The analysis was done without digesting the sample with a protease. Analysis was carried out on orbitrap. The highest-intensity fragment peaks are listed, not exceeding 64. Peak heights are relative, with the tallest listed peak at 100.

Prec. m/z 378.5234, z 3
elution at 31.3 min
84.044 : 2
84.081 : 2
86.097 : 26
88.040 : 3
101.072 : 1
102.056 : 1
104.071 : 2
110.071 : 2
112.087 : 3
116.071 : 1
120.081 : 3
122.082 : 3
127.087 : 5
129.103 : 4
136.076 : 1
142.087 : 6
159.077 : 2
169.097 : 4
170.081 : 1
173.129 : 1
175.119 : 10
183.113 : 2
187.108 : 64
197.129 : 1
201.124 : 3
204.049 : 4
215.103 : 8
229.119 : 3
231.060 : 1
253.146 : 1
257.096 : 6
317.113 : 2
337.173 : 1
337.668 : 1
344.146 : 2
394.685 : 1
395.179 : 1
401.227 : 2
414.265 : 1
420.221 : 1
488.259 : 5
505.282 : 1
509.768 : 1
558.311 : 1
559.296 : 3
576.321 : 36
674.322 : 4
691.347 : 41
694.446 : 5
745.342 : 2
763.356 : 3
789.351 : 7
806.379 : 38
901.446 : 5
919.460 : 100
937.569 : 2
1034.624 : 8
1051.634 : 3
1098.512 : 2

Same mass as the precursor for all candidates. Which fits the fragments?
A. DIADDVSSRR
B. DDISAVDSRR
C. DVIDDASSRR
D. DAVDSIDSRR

Answer: C

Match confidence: 99%
Peak assignments: [(175.119, "y(1) +R"), (505.282, "y(4) +SSR"), (253.146, "y(4) 2+"), (576.321, "y(5) +A"), (691.347, "y(6) +D"), (806.379, "y(7) +D"), (919.460, "y(8) +I"), (509.768, "y(9) 2+ +V"), (215.103, "b(2) +DV"), (401.227, "y(3)-NH3"), (488.259, "y(4)-NH3"), (558.311, "y(5)-H2O"), (559.296, "y(5)-NH3"), (674.322, "y(6)-NH3"), (337.173, "y(6)-H2O 2+"), (337.668, "y(6)-NH3 2+"), (789.351, "y(7)-NH3"), (394.685, "y(7)-H2O 2+"), (395.179, "y(7)-NH3 2+"), (901.446, "y(8)-H2O"), (88.040, "a(1)"), (187.108, "a(2)"), (159.077, "int AS"), (201.124, "int ID-CO"), (229.119, "int ID"), (231.060, "int DD"), (344.146, "int IDD"), (86.097, "imm(L/I)"), (112.087, "imm(R-NH3)")]